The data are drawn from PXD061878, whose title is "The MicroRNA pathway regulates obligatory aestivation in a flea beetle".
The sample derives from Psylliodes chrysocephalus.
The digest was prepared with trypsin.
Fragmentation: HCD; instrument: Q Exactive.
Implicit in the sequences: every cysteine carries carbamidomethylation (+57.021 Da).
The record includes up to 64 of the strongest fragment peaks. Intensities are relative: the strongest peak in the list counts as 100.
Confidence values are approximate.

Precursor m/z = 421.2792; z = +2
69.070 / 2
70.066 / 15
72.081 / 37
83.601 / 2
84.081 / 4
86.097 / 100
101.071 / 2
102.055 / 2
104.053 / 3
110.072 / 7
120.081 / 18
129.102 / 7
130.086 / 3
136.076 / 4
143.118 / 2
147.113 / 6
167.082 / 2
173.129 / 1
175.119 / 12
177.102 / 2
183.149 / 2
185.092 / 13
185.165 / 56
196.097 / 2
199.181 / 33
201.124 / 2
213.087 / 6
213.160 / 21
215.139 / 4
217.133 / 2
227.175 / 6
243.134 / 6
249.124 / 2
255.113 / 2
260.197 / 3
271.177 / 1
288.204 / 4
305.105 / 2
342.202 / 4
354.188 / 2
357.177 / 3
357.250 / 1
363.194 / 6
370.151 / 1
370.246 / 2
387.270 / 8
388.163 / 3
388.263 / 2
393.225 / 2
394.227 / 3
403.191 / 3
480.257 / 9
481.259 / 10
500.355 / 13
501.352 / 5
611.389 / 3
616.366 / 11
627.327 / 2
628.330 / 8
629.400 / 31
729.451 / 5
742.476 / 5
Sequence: VLEIVLR
Match confidence: confident, 99%
Formula: C39H72N10O10; Calculated monoisotopic mass: 840.5433 Da; Precursor error: +0.7 ppm; Bonds covered: 6 of 6; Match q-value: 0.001; From protein: ubiquitinyl hydrolase 1 (PSYICH_LOCUS11380, A0A9P0D6B1); Residues: 370-376; Precursor neutral mass: 840.544 Da; Order not shown by the fragments: none
Peaks accounted for: y1 = 175.12; y2 = 288.20; y3 = 387.27; y4 = 500.36; y5 = 629.40; y6 = 742.48; b2 = 213.16; b3 = 342.20; y2-NH3 = 271.18; y3-NH3 = 370.25; y5-H2O = 611.39; a2 = 185.17; int LE-CO = 215.14; int LE = 243.13; Imm-V = 72.08; Imm-L/I = 86.10; Imm-E = 102.06